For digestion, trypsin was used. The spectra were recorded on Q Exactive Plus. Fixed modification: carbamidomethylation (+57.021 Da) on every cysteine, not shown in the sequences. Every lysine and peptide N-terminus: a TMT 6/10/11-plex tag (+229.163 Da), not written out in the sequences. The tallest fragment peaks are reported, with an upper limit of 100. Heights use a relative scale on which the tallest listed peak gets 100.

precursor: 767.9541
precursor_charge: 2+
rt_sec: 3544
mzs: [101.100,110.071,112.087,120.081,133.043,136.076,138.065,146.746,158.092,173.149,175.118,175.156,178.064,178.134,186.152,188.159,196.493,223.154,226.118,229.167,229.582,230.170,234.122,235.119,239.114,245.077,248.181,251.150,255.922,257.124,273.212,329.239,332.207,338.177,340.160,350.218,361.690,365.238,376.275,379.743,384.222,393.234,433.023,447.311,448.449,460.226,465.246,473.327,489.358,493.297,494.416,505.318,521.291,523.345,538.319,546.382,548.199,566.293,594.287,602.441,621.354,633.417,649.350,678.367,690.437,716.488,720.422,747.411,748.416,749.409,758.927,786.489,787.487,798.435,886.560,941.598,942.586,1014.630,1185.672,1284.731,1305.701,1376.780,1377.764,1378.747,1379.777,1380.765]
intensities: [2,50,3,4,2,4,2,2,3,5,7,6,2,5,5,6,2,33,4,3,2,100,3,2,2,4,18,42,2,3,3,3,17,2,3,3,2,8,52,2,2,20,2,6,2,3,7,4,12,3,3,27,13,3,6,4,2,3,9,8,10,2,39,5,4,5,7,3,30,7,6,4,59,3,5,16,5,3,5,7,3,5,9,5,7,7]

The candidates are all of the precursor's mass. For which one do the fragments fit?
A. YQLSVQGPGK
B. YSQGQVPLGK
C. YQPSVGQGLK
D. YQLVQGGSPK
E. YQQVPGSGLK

Result: E, YQQVPGSGLK. Matching b and y ions: 4 for A, 3 for B, 6 for C, 5 for D and 12 for E.

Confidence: firm
Interpreted peaks: 136.076 -> imm. Y, 230.170 -> tag ion, 365.238 -> a1, 376.275 -> y1, 393.234 -> b1, 489.358 -> y2, 493.297 -> a2, 521.291 -> b2, 546.382 -> y3, 621.354 -> a3, 633.417 -> y4, 649.350 -> b3, 690.437 -> y5, 720.422 -> a4, 748.416 -> b4, 787.487 -> y6, 886.560 -> y7, 1014.630 -> y8